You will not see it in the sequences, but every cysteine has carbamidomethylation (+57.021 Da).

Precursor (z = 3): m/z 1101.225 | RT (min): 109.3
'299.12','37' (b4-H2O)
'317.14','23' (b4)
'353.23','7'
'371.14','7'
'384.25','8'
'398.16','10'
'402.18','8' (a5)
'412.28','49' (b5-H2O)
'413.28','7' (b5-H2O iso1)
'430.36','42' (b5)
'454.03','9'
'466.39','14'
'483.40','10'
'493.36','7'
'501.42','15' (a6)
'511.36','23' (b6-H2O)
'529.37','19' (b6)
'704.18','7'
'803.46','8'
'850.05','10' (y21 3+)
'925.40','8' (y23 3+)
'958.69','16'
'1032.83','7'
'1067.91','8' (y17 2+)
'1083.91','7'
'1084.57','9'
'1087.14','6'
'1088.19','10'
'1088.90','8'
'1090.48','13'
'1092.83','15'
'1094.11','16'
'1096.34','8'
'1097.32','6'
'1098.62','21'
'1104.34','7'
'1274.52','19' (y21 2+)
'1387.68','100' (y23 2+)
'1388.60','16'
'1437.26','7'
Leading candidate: DGGSIVPEPMLAYFTQAWPIELRPVETER 60%
Observed mass: 3300.653 Da

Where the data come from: The sample was taken from Methylorubrum extorquens PA1. Experimental condition: strain: PA1; material: bacterial cells. Enzyme: trypsin. Instrument: Orbitrap Fusion, HCD. MS2 resolution: low (0.5 m/z tolerance).